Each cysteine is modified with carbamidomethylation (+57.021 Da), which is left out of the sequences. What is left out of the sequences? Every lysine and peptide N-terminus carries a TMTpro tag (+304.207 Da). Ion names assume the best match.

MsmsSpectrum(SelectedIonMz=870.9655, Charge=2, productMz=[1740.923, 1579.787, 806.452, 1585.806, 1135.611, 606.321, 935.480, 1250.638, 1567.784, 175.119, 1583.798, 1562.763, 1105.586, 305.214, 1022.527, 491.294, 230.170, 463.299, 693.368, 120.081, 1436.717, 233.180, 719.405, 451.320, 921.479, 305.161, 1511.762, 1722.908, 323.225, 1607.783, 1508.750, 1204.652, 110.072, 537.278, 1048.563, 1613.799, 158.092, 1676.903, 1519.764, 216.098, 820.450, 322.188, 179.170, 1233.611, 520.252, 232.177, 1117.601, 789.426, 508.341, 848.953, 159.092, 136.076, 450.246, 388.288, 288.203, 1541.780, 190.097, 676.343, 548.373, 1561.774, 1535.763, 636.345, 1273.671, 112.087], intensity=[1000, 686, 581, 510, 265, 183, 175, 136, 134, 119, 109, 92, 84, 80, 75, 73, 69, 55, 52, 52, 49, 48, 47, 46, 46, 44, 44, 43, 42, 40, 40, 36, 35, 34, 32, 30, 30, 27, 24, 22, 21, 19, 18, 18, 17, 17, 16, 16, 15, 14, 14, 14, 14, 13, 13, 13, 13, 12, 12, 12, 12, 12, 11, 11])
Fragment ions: 112.09 = imm(R-NH3) | 120.08 = imm(F) | 158.09 = y1-NH3 | 159.09 = imm(W) | 175.12 = y1 | 216.10 = internal SQ | 305.16 = y2-NH3 | 305.21 = whole tag | 322.19 = y2 | 450.25 = y3 | 463.30 = a1 | 491.29 = b1 | 520.25 = y4-NH3 | 537.28 = y4 | 606.32 = b2 | 636.35 = y5 | 676.34 = y6-NH3 | 693.37 = y6 | 719.41 = b3 | 789.43 = y7-NH3 | 806.45 = y7 | 820.45 = b4 | 921.48 = y8 | 935.48 = b5 | 1022.53 = y9 | 1048.56 = b6 | 1105.59 = b7 | 1117.60 = y10-H2O | 1135.61 = y10 | 1204.65 = b8 | 1233.61 = y11-NH3 | 1250.64 = y11 | 1273.67 = b9-H2O | 1740.92 = prec
Top candidate: WDITDLGVSQFR [0.99]
PTMs: only the fixed ones
Error: -0.2 ppm
Matched intensity: 60%
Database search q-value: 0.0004
From protein: Collagen alpha-1(XIV) chain (COL14A1, A0A9F2R2P9)
Species: Python bivittatus
Neutral mass: 1739.916 Da
Order not shown by the fragments: none

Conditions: The sample originates from Python bivittatus. Sample details: material: heart ventricle tissue; mixed: pooled feeding timepoints (TMT multiplex). Digestion of the proteins employed trypsin. Instrument used: Q Exactive HF-X. Processing: isotope clusters collapsed and converted to charge 1; other peaks left as measured.